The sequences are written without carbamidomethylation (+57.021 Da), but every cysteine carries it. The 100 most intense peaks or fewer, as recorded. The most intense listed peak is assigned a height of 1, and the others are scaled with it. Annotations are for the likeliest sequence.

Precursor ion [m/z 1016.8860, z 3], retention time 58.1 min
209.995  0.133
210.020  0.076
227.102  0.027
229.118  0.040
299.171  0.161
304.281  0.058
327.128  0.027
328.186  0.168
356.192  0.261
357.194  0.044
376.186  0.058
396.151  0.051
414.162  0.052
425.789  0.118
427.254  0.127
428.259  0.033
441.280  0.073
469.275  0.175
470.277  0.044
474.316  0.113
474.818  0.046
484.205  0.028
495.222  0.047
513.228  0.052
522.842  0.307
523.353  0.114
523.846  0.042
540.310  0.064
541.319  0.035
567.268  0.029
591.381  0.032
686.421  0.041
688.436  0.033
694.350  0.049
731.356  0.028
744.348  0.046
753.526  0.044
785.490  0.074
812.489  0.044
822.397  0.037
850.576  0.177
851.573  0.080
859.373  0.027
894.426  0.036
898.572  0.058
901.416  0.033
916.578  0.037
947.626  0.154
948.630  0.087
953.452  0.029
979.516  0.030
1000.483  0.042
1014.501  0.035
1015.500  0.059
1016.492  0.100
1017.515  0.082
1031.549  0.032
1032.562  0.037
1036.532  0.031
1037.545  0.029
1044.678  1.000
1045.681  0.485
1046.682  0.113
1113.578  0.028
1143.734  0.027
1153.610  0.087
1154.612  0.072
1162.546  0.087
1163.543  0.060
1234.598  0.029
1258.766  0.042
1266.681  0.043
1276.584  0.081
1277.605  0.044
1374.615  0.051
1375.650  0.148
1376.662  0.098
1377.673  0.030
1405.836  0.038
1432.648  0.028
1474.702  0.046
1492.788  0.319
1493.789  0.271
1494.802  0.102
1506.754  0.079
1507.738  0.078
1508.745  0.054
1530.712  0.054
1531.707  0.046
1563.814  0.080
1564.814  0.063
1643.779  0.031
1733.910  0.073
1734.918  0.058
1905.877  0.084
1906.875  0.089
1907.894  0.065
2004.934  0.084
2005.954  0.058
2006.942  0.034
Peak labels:
y7	753.526
y8 +P	850.576
y8(2+)	425.789
y9 +P	947.626
y9(2+)	474.316
y10 +P	1044.678
y10(2+)	522.842
y11 +V	1143.734
y12 +D	1258.766
y13 +F	1405.836
b7	744.348
b10 +FRD	1162.546
b12 +PD	1374.615
b14 +GV	1530.712
b15 +L	1643.779
b15(2+)	822.397
b17 +FD	1905.877
b17(2+)	953.452
b18 +V	2004.934
b3-H2O	327.128
b4-H2O	414.162
b5-H2O	513.228
int(LFD)	376.186
int(PPILAV)	591.381
y9(2+) isotope	474.818
y8 isotope	851.573
y9 isotope	948.630
y10 isotope	1045.681
y10 2nd isotope	1046.682
b10 isotope	1163.543
b14 isotope	1531.707
b17 isotope	1906.875
b17 2nd isotope	1907.894
b18 isotope	2005.954
b18 2nd isotope	2006.942
Possible sequences:
1. ESQSVVNFRDPDGVLFDVPPPPILAVLK: 90%
Modified residues: none
Chemical formula: C141H222N34O41
Calculated mass: 3047.6332 Da
Precursor mass error: +1.0 ppm
Matched intensity: 45%
Protein's organism: Toxoplasma gondii
Measured neutral mass: 3047.636 Da

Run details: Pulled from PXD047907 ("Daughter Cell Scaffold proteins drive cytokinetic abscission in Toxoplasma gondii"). Sample: Toxoplasma gondii GT1. Tachyzoite lysates immunoprecipitated with anti-HA (Protein A beads); inputs urea/trypsin digested, IPs digested with iST kit (Trypsin/LysC); nanoLC C18 90 min gradient on Q Exactive HF, DDA top20 HCD. Conditions of this sample: material: tachyzoites. The digestion used trypsin.